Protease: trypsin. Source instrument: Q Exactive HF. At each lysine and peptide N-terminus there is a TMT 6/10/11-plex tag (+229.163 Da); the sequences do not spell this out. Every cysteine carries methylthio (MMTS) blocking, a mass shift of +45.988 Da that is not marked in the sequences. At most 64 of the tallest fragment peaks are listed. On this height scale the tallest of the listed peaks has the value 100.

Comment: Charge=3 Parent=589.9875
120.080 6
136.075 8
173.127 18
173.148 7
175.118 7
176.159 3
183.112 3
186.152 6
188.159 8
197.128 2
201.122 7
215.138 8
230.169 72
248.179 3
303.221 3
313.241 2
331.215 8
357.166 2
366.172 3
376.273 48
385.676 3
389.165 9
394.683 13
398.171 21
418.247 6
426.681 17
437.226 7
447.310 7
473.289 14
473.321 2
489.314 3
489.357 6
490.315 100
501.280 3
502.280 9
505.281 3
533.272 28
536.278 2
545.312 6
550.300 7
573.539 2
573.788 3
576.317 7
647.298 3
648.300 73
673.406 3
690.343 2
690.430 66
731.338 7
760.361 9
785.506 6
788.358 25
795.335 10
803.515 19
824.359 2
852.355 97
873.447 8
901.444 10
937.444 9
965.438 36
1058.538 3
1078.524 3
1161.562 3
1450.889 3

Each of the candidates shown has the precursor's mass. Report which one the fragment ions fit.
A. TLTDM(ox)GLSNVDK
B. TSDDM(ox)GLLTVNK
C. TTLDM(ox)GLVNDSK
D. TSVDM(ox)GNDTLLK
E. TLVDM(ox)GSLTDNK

Choice B (TSDDM(ox)GLLTVNK).

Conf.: very high
Marked peaks: 376.273 = y1+, 490.315 = y2+, 690.430 = y4+, 803.515 = y5+, 331.215 = b1+, 418.247 = b2+, 533.272 = b3+, 648.300 = b4+, 795.335 = b5+, 852.355 = b6+, 965.438 = b7+, 1078.524 = b8+, 473.289 = y2-NH3+, 673.406 = y4-NH3+, 785.506 = y5-H2O+, 731.338 = b5-CH4SO+, 788.358 = b6-CH4SO+, 901.444 = b7-CH4SO+, 1161.562 = b9-H2O+, 303.221 = a1+, 505.281 = a3+, 824.359 = a6+, 937.444 = a7+, 173.127 = TV-CO internal, 183.112 = TV-H2O internal, 197.128 = LT-H2O internal, 201.122 = TV internal, 215.138 = LT internal, 230.169 = whole tag